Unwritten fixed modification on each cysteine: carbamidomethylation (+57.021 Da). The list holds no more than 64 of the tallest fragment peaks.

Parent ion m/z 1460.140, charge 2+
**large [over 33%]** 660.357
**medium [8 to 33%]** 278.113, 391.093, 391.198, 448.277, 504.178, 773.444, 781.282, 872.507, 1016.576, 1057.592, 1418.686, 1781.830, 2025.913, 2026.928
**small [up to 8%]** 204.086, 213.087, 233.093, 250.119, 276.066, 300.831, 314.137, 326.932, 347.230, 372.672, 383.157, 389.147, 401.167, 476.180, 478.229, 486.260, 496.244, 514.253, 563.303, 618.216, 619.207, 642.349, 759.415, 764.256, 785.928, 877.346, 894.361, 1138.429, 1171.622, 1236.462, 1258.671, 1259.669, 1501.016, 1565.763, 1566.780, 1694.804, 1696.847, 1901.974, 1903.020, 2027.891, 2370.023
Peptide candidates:
- YNICDDIDESEFCSNGQVLPDTSIK | 0.99
Formula: C122H187N31O48S2
Backbone bonds with an ion: 17 of 24
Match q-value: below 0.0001
Assigned peaks: 213.087 -> int(PD); 250.119 -> a(2); 276.066 -> int(CD); 278.113 -> b(2); 314.137 -> int(PDT); 347.230 -> y(3); 389.147 -> int(ICD); 391.093 -> int(CDD); 391.198 -> b(3); 401.167 -> int(PDTS); 448.277 -> y(4); 504.178 -> int(ICDD); 514.253 -> int(PDTSI); 563.303 -> y(5); 642.349 -> y(6)-H2O; 660.357 -> y(6); 764.256 -> b(6)-NH3; 773.444 -> y(7); 781.282 -> b(6); 872.507 -> y(8); 877.346 -> b(7)-NH3; 894.361 -> b(7); 1057.592 -> y(10); 1138.429 -> b(9); 1171.622 -> y(11); 1258.671 -> y(12); 1259.669 -> y(12) iso1; 1418.686 -> y(13); 1565.763 -> y(14); 1566.780 -> y(14) iso1; 1694.804 -> y(15); 1781.830 -> y(16); 2025.913 -> y(18); 2026.928 -> y(18) iso1

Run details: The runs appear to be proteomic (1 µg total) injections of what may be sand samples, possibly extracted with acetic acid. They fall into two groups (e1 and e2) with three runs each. Proteins were digested with trypsin. Precursors were fragmented using HCD.